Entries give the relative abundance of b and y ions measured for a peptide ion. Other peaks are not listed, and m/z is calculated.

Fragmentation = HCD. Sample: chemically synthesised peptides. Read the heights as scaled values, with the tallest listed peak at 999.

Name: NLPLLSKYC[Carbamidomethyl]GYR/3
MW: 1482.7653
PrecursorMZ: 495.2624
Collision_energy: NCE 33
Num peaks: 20
175.119 131 y1
228.134 258 b2
278.121 8 y4++
325.187 39 b3
338.182 18 y2
359.652 23 y5++
395.204 119 y3
423.700 206 y6++
438.271 4 b4
467.216 432 y7++
523.758 883 y8++
555.234 237 y4
580.300 637 y9++
628.826 999 y10++
685.368 15 y11++
718.298 562 y5
846.393 203 y6
933.425 606 y7
1046.509 450 y8
1159.593 81 y9

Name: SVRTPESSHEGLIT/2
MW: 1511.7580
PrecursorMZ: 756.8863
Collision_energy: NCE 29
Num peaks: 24
120.066 2 y1
187.108 6 b2
233.150 27 y2
343.209 26 b3
444.257 23 b4
491.241 116 b9++
532.298 6 y5
555.762 301 b10++
584.273 986 b11++
640.815 999 b12++
663.836 7 y12++
669.357 17 y6
670.352 42 b6
697.357 429 b13++
756.389 30 y7
757.384 601 b7
843.421 11 y8
844.416 73 b8
981.475 72 b9
1069.516 10 y10
1110.517 24 b10
1167.539 10 b11
1170.564 9 y11
1280.623 16 b12

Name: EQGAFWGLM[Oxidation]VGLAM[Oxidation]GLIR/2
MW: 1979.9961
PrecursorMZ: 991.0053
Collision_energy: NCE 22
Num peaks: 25
175.119 266 y1
258.108 75 b2
288.203 201 y2
386.167 251 b4
458.309 167 y4
533.235 304 b5
605.344 227 y5
676.381 373 y6
719.315 397 b6
724.891 304 y13++
789.465 101 y7
798.425 271 y14++
846.487 874 y8
862.455 220 y16++
889.420 139 b8
926.484 116 y17++
945.555 456 y9
1036.456 139 b9
1092.590 492 y10
1135.524 202 b10
1205.674 87 y11
1262.696 999 y12
1305.630 86 b12
1448.775 353 y13
1595.844 124 y14

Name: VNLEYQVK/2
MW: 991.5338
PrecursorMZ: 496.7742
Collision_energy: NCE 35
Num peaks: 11
147.113 434 y1
214.119 999 b2
246.181 382 y2
327.203 88 b3
374.240 186 y3
390.219 31 y6++
456.245 40 b4
537.303 972 y4
666.346 602 y5
779.430 687 y6
893.473 496 y7